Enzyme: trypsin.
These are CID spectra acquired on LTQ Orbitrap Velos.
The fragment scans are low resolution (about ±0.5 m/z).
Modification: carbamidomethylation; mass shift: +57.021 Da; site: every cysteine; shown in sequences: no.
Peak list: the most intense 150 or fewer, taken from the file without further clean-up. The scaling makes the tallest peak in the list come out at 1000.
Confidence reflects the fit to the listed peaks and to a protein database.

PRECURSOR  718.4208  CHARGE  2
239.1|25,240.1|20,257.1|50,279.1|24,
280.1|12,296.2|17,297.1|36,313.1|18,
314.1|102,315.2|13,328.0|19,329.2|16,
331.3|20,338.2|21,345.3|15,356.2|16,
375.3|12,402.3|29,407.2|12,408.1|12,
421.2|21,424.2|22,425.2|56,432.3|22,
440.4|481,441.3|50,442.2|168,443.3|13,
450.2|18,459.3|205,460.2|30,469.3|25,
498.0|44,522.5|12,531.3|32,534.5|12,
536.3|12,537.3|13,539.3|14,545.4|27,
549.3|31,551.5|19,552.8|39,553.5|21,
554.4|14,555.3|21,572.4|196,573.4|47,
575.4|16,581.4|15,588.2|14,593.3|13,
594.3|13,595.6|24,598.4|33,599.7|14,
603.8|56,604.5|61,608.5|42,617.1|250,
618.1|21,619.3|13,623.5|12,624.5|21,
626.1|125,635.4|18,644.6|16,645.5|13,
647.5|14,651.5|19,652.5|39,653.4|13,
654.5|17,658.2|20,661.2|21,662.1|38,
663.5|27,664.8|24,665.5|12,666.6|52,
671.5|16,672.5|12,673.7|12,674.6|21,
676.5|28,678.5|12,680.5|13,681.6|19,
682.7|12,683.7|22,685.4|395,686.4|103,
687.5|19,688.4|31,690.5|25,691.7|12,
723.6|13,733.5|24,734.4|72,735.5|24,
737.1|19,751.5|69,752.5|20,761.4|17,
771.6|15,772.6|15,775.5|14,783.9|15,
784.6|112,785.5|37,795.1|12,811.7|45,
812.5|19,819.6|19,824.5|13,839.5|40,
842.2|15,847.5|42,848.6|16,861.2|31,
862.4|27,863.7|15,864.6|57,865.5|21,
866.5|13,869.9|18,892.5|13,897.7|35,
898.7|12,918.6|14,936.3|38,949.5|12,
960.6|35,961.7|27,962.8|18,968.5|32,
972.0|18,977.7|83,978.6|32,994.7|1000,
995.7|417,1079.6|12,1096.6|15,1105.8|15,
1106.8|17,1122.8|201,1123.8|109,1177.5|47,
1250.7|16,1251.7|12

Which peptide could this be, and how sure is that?
NAQQPLVIIGGGIR
ID confidence: secure

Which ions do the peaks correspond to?
y4	402.3
y5	459.3
y6	572.4
y7	685.4
y8	784.6
y9	897.7
y10	994.7
y11	1122.8
y12 2+	626.1
b3	314.1
b4	442.2
b7	751.5
b8	864.6
y6-NH3	555.3
b3-NH3	297.1
b4-H2O	424.2
b4-NH3	425.2
b7-H2O	733.5
b7-NH3	734.4
b8-NH3	847.5
b9-NH3	960.6
b9 or y10-NH3	977.7
b4 13C	443.3
y5 13C	460.2
y6 13C	573.4
y7 13C	686.4
b7-NH3 13C	735.5
b7 13C	752.5
y8 13C	785.5
b8-NH3 13C	848.6
b8 13C	865.5
y9 13C	898.7
b9-NH3 13C	961.7
y10 13C	995.7
y11 13C	1123.8

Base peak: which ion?
m/z: 994.7 | Ion: y10 | Description: the last 10 residues (PLVIIGGGIR), charge 1+

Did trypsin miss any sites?
Zero.